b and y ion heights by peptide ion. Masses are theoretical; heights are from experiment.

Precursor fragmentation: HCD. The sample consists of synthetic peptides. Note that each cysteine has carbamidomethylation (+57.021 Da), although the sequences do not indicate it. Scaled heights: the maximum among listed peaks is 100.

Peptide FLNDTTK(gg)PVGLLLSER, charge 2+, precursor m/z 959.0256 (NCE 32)
175.119(7) <y1>
261.160(8) <b2>
304.162(1) <y2>
375.203(3) <b3>
391.194(7) <y3>
490.230(3) <b4>
504.278(5) <y4>
591.277(2) <b5>
613.367(2) <y10^2>
617.362(6) <y5>
730.446(1) <y6>
787.467(14) <y7>
885.491(1) <y15^2>
886.536(3) <y8>
934.463(3) <b7>
983.588(100) <y9>
1225.726(15) <y10>
1326.774(12) <y11>
1427.822(6) <y12>
1542.849(3) <y13>
1656.891(2) <y14>

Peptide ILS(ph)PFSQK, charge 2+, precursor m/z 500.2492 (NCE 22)
147.113(7) <y1>
227.175(53) <b2>
275.171(3) <y2>
303.666(2) <y5^2>
362.203(9) <y3>
394.174(30) <b3>
443.707(24) <y7^2>
509.272(6) <y4>
606.325(49) <y5>
638.295(2) <b5>
773.323(100) <y6>
886.407(34) <y7>

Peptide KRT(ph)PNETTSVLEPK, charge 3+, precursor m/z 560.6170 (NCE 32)
147.113(16) <y1>
187.108(4) <y3^2>
244.166(100) <y2>
285.203(3) <b2>
339.160(5) <b5^2>
373.208(5) <y3>
403.681(12) <b6^2>
437.748(2) <y8^2>
454.205(9) <b7^2>
466.217(8) <b3>
486.292(15) <y4>
504.729(5) <b8^2>
548.245(6) <b9^2>
585.361(11) <y5>
597.779(9) <b10^2>
607.817(9) <y11^2>
654.321(8) <b11^2>
672.393(25) <y6>
677.313(2) <b5>
718.843(8) <b12^2>
773.440(29) <y7>
776.374(2) <y13^2>
806.356(6) <b6>
874.488(18) <y8>
1003.531(5) <y9>

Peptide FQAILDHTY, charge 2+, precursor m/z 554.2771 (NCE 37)
182.081(9) <y1>
276.134(100) <b2>
283.129(16) <y2>
347.171(25) <b3>
381.195(4) <y6^2>
420.188(28) <y3>
535.215(14) <y4>
648.299(14) <y5>
761.383(7) <y6>
832.420(16) <y7>

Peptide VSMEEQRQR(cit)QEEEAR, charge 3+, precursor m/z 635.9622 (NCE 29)
175.119(2) <y1>
187.108(23) <b2>
246.156(10) <y2>
318.148(1) <b3>
375.199(4) <y3>
381.175(2) <y6^2>
447.191(3) <b4>
504.241(7) <y4>
573.272(2) <b9^2>
601.797(11) <y9^2>
633.284(10) <y5>
665.827(23) <y10^2>
730.348(39) <y11^2>
761.342(13) <y6>
794.869(56) <y12^2>
860.393(78) <b7>
903.905(100) <y14^2>
918.428(2) <y7>
988.452(1) <b8>
1046.486(1) <y8>

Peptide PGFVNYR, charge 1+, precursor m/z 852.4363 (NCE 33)
155.081(25) <b2>
175.119(65) <y1>
302.150(100) <b3>
338.182(23) <y2>
401.218(45) <b4>
452.225(14) <y3>
515.261(32) <b5>
551.294(8) <y4>
678.325(31) <b6>
698.362(7) <y5>

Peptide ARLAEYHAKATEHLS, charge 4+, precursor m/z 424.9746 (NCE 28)
106.050(13) <y1>
110.071(27) <immonium H>
219.134(10) <y2>
228.146(6) <b2>
271.158(1) <b5^2>
293.645(1) <y5^2>
331.842(5) <y9^3>
341.230(9) <b3>
356.193(3) <y3>
371.205(3) <b10^3>
386.196(12) <y10^3>
393.211(1) <y7^2>
412.267(15) <b4>
421.219(23) <b7^2>
428.730(6) <y8^2>
456.738(7) <b8^2>
493.588(100) <b13^3>
497.259(17) <y9^2>
520.785(6) <b9^2>
531.283(8) <b14^3>
541.309(41) <b5>
556.304(3) <b10^2>
578.791(6) <y10^2>
586.283(4) <y5>
643.312(3) <y11^2>
657.320(3) <y6>
671.349(7) <b12^2>
704.373(15) <b6>
739.879(5) <b13^2>
785.415(1) <y7>
841.432(2) <b7>
856.452(2) <y8>
912.469(1) <b8>

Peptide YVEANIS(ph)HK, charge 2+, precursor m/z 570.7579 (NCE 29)
147.113(11) <y1>
263.139(100) <b2>
284.172(13) <y2>
392.182(21) <b3>
439.692(6) <y7^2>
451.170(7) <y3>
463.219(7) <b4>
489.226(9) <y8^2>
678.297(14) <y5>
690.346(5) <b6>
749.334(26) <y6>
878.377(67) <y7>
977.445(11) <y8>